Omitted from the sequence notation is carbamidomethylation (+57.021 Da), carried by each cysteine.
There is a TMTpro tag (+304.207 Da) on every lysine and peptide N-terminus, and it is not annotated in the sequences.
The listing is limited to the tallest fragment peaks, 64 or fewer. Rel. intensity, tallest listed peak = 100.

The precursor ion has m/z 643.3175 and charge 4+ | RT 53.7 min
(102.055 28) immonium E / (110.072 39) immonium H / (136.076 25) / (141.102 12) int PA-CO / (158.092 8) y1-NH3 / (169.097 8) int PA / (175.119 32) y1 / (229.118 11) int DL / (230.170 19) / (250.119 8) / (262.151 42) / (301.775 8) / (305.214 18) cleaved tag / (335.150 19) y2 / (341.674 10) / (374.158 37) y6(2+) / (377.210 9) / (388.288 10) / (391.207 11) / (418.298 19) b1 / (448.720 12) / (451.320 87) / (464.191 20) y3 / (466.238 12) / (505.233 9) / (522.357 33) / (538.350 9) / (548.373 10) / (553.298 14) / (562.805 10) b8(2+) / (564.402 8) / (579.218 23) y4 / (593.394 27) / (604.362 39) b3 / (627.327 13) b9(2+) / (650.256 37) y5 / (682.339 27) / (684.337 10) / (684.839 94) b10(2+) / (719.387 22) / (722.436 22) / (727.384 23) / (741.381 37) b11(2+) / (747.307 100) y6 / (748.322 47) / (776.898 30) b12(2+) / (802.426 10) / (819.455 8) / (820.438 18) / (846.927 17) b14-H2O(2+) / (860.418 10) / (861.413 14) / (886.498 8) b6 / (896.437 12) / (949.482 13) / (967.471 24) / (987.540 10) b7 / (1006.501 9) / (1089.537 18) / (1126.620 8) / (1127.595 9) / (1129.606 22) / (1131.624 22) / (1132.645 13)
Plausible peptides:
- IGEPGQTHEDLAASLPADECR (99%)
Modifications: only the fixed ones | Monoisotopic mass: 2569.2403 Da | Mass error: +0.2 ppm | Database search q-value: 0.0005 | Order not fixed by the main ion series: G2-E3, P4-Q6, A13-L15

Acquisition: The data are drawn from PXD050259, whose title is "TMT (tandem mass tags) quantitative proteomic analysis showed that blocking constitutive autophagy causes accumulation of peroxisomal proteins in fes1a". Sample species: Arabidopsis thaliana. Sample details: material: seedlings; medium: MS solid medium. The digesting enzyme was trypsin. Which instrument and fragmentation? Q Exactive HF and HCD.